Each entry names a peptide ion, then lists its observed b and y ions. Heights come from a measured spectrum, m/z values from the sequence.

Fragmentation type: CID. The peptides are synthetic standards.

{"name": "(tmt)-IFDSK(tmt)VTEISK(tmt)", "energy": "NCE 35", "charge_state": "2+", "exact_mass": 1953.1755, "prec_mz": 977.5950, "MZ": [675.42,605.35,1349.84,806.48,376.28,463.31,905.55,1378.80,576.39,789.96,689.90,746.44,705.43,1578.91,732.94,1464.87,1611.94,1491.88,1249.76,1262.81,490.32,1049.64,343.25,1148.71,574.86,403.74,631.91], "height": [100,85,61,52,24,22,22,22,20,19,18,17,15,15,14,14,14,13,11,11,10,10,8,8,3,2,2], "label": ["y(8)++","b(3)","y(8)","y(5)","y(1)","y(2)","y(6)","b(8)","y(3)","b(10)++","b(8)++","b(9)++","y(4)","b(10)","y(9)++","y(9)","y(10)","b(9)","b(7)","y(7)","b(2)","b(5)","b(1)","b(6)","b(6)++","y(5)++","y(7)++"]}

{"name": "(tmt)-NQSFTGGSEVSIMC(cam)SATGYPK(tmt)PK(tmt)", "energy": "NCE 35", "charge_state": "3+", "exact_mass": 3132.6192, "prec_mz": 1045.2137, "MZ": [927.64,473.33,1331.16,464.32,1236.61,1147.72,1137.54,1248.77,1436.72,706.37,849.46,624.89,807.42,1090.70,949.52,1567.76,783.94,1323.64,545.85,864.44,1008.49,1319.81,921.46,999.05,1406.84,472.27,574.37,660.41,703.92,1164.11,1566.87,559.30,830.59,1697.91,376.28,1288.17,906.00,1395.71,344.21,1107.09,1214.63,1727.79,1885.86,1986.91,1063.57,1135.60,1898.03], "height": [100,38,35,27,25,22,19,18,17,15,15,14,14,13,12,12,11,11,10,10,10,9,8,8,8,7,7,6,6,6,6,5,5,5,4,4,3,3,2,2,2,2,2,2,1,1,1], "label": ["y(4)","y(2)","b(21)++","y(4)++","b(10)","y(6)","b(9)","y(7)","b(12)","b(4)","y(11)++","y(7)++","b(5)","y(5)","y(13)++","b(13)","y(10)++","b(11)","y(5)++","b(6)","b(8)","y(8)","b(7)","y(14)++","y(9)","b(2)","y(6)++","y(8)++","y(9)++","y(18)++","y(10)","b(3)","y(3)","y(11)","y(1)","y(20)++","y(12)++","y(22)++","b(1)","y(16)++","y(19)++","b(14)","b(16)","b(17)","y(15)++","y(17)++","y(13)"]}

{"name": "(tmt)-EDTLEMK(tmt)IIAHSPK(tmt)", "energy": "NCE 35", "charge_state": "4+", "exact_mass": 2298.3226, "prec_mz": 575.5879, "MZ": [609.67,473.33,801.96,653.36,709.90,474.24,560.36,766.44,376.28,580.66,697.42,817.41,768.46,870.49,349.21,688.37,237.17,494.98,280.68,384.73,642.03,359.21,537.99,647.71,914.01], "height": [100,61,32,29,26,21,21,16,10,10,6,6,5,5,4,4,3,3,2,2,2,1,1,1,1], "label": ["b(12)+++","y(2)","b(10)++","b(7)++","b(8)++","b(2)","y(3)","b(9)++","y(1)","b(11)+++","y(4)","b(5)","y(5)","b(11)++","y(4)++","b(4)","y(2)++","y(9)+++","y(3)++","y(5)++","b(13)+++","b(1)","y(10)+++","y(13)+++","b(12)++"]}

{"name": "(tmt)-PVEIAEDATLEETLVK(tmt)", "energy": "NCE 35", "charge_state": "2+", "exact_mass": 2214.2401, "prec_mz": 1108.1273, "MZ": [983.52,1232.73,555.33,668.42,1547.84,868.50,1054.56,739.46,1347.76,947.56,376.28,818.52,1155.61,1397.74,475.34,1161.69,1476.80,689.48,1060.65,1660.92,1839.98,1526.78,426.29,588.43,1268.69,1789.96,1627.83,1740.91,616.87,945.02,1889.03,774.42,830.96,895.49], "height": [100,71,62,38,36,35,33,30,29,28,26,23,23,23,21,21,21,20,20,18,17,15,14,12,10,9,8,4,2,2,2,1,1,1], "label": ["b(7)","y(9)","b(3)","b(4)","y(12)","b(6)","b(8)","b(5)","y(10)","y(6)","y(1)","y(5)","b(9)","b(11)","y(2)","y(8)","y(11)","y(4)","y(7)","y(13)","b(15)","b(12)","b(2)","y(3)","b(10)","y(14)","b(13)","b(14)","y(9)++","y(15)++","y(15)","y(12)++","y(13)++","y(14)++"]}

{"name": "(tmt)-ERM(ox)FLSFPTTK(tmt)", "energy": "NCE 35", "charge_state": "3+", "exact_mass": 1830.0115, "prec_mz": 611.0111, "MZ": [675.42,578.37,338.22,477.32,505.27], "height": [100,67,33,33,17], "label": ["y(4)","y(3)","y(4)++","y(2)","b(6)++"]}

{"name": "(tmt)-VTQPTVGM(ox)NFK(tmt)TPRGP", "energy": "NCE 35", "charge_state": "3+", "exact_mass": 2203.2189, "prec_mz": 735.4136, "MZ": [938.52,823.95,558.34,329.24,839.47,675.36,855.51,1016.57,426.25,527.29,890.00,430.29,516.31,573.34,646.85,655.40,756.45,884.55,887.98,912.54,775.42,1031.62,442.78,1059.57,1145.66,1349.72], "height": [100,85,70,50,35,30,30,30,25,25,25,20,20,20,20,20,20,20,15,15,10,10,5,5,5,5], "label": ["b(13)++","y(13)++","b(3)","b(1)","b(11)++","y(10)++","b(6)","b(14)++","y(4)","y(5)","b(12)++","b(2)","y(7)++","y(8)++","y(9)++","b(4)","b(5)","y(6)","y(14)++","b(7)","y(12)++","y(7)","y(6)++","b(8)","y(8)","y(10)"]}

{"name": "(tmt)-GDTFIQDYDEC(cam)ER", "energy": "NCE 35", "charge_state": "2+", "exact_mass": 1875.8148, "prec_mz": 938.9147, "MZ": [1006.50,871.33,593.23,1284.59,1475.61,402.22,763.42,650.33,891.48,464.19,986.35,1114.41,1227.49,1413.64,503.27,1702.71,1169.57,1374.56,708.26,1573.67,1590.64,287.19,304.16], "height": [100,98,63,59,32,31,31,28,22,14,14,13,13,12,11,10,9,9,5,3,3,2,2], "label": ["b(7)","y(6)","y(4)","b(9)","y(11)","b(2)","b(5)","b(4)","b(6)","y(3)","y(7)","y(8)","y(9)","b(10)","b(3)","b(12)","b(8)","y(10)","y(5)","b(11)","y(12)","b(1)","y(2)"]}

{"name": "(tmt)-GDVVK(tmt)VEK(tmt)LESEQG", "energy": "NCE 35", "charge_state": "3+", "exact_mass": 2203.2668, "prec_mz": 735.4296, "MZ": [902.04,593.37,624.34,402.22,893.06,662.30,802.97,1001.10,479.31,528.84,1019.56,600.36,771.99,828.54,852.50,936.57,501.29,1247.67,1148.60,1056.68,1185.72,287.19,957.61,959.55], "height": [100,57,53,51,37,31,27,27,24,24,24,20,20,18,16,16,14,12,10,6,6,4,4,4], "label": ["y(12)++","b(7)++","y(9)++","b(2)","b(10)++","y(6)","y(10)++","b(12)++","b(5)++","b(6)++","y(7)","b(4)","b(8)++","b(9)++","y(11)++","b(11)++","b(3)","y(9)","y(8)","b(6)","b(7)","b(1)","b(5)","y(13)++"]}

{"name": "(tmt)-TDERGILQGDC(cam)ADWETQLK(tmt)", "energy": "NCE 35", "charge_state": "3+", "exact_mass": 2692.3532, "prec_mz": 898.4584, "MZ": [830.89,657.85,1033.59,1124.57,376.28,446.24,988.45,718.47,847.51,1103.01,1379.68,489.36,1159.55,617.42,788.41,571.82,737.86,773.38,923.93,1014.58,1038.98,1148.61,331.22,359.74,575.29,600.33,690.34,731.39,840.40,981.99,1060.04,1142.64,1182.08,1314.69,394.71,507.79,574.81,776.37,953.48,1660.78], "height": [100,61,36,32,20,20,20,19,15,12,12,10,10,7,7,5,5,5,5,5,5,5,3,3,3,3,3,3,3,3,3,3,3,3,2,2,2,2,2,2], "label": ["b(13)++","b(10)++","y(6)","y(17)++","y(1)","b(2)","b(15)++","y(4)","y(5)","b(17)++","y(9)","y(2)","b(18)++","y(3)","b(5)","b(8)++","b(11)++","b(12)++","b(14)++","b(7)","b(16)++","y(7)","b(1)","y(4)++","b(3)","b(9)++","y(9)++","b(4)","y(12)++","y(15)++","y(16)++","b(8)","y(18)++","b(10)","b(5)++","b(7)++","y(7)++","y(11)++","y(14)++","b(13)"]}

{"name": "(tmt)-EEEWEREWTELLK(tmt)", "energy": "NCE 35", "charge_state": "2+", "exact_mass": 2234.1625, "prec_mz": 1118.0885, "MZ": [1088.52,873.91,938.99,1018.61,932.42,809.94,1303.76,376.28,602.44,817.37,930.45,1633.73,1859.90,1147.66,617.30,489.36,803.38,832.53,1217.56,652.38,1747.92,488.26,731.49,1746.82,1618.88,1403.64,359.21,1504.69,1876.96,1432.80,702.33,716.90,752.85,609.29], "height": [100,77,63,57,53,52,49,48,46,43,42,38,34,30,28,27,25,25,24,21,19,18,18,17,16,12,8,7,7,6,5,3,3,1], "label": ["b(6)","b(11)++","y(12)++","y(6)","b(5)","y(10)++","y(8)","y(1)","y(3)","b(10)++","b(12)++","b(10)","b(12)","y(7)","b(3)","y(2)","b(4)","y(5)","b(7)","y(8)++","y(11)","b(2)","y(4)","b(11)","y(10)","b(8)","b(1)","b(9)","y(12)","y(9)","b(8)++","y(9)++","b(9)++","b(7)++"]}